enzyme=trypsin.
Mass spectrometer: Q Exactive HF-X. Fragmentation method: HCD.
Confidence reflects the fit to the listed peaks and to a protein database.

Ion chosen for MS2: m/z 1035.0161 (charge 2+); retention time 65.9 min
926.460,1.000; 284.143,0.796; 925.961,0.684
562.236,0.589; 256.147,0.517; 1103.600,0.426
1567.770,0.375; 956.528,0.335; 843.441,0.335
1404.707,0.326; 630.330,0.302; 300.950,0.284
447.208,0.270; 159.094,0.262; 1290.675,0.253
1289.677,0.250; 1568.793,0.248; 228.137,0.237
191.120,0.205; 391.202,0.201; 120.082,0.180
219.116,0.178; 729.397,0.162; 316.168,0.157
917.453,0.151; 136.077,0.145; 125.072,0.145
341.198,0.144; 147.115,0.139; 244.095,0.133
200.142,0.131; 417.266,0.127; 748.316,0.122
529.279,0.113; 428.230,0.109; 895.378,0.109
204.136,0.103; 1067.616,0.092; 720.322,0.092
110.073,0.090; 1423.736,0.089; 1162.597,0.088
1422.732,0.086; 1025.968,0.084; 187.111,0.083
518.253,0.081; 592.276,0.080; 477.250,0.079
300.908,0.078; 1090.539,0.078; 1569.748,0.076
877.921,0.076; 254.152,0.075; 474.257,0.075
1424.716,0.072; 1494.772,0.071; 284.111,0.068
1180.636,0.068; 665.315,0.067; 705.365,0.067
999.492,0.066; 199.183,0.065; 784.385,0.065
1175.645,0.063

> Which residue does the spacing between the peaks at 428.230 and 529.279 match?
For a gap of 101.049, the match is threonine (T), with residue mass 101.048.

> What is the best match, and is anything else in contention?
AFPWYDWFLNVTTSHGK
Est. probability: 99%

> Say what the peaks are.
110.073: imm(H), 120.082: imm(F), 136.077: imm(Y), 147.115: y(1), 159.094: imm(W), 187.111: y(2)-NH3, 191.120: a(2), 200.142: int LN-CO, 204.136: y(2), 219.116: b(2), 228.137: int LN, 256.147: int PW-CO, 284.143: int PW, 316.168: b(3), 341.198: y(3), 428.230: y(4), 447.208: int PWY, 529.279: y(5), 562.236: int PWYD, 630.330: y(6), 665.315: b(5), 729.397: y(7), 748.316: int PWYDW, 784.385: y(13) 2+, 843.441: y(8), 925.961: y(15) 2+, 926.460: y(15) 2+ isotope, 956.528: y(9), 999.492: y(16) 2+, 1103.600: y(10), 1289.677: y(11), 1290.675: y(11) isotope, 1404.707: y(12), 1567.770: y(13)

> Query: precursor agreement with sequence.
The calculated m/z is 1034.9994, so the error is +16.1 ppm.